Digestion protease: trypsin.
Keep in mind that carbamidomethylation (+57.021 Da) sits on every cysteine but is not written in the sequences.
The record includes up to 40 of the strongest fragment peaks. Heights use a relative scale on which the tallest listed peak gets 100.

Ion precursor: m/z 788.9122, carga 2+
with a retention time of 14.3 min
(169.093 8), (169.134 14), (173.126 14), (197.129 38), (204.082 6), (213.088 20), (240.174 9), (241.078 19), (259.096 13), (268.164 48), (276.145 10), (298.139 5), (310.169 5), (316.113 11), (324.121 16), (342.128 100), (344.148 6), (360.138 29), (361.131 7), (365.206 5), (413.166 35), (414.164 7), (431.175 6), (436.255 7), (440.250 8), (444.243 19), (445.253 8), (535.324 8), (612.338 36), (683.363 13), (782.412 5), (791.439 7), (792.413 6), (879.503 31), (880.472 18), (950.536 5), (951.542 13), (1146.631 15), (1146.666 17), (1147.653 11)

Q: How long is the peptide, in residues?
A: A total of 16 residues.

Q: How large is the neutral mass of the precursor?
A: Evaluating 2 × (m/z − 1.00728) gives 1575.810 Da.

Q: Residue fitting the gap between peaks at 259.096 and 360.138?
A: The spacing of 101.042 matches threonine (T), whose residue mass is 101.048.

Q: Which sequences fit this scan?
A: [+42.0106]-SETAPVAPVAPAPAEK 99%

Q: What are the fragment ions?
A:
169.09	internal AP
169.13	internal PV-CO
197.13	internal PV
241.08	b2-H2O
259.10	b2
268.16	internal APV
276.15	y2
298.14	internal PAE
342.13	b3-H2O
360.14	b3
413.17	b4-H2O
414.16	b4-H2O 13C
431.18	b4
436.26	internal PVAPA
440.25	y9++
444.24	y4
445.25	y4 13C
535.32	internal PVAPVA
612.34	y6
683.36	y7
782.41	y8
879.50	y9
950.54	y10
1146.67	y12
1147.65	y12 13C

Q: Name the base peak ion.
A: The annotation at m/z 342.128 is b3-H2O, which stands for the first 3 residues (SET), charge 1+ after loss of water.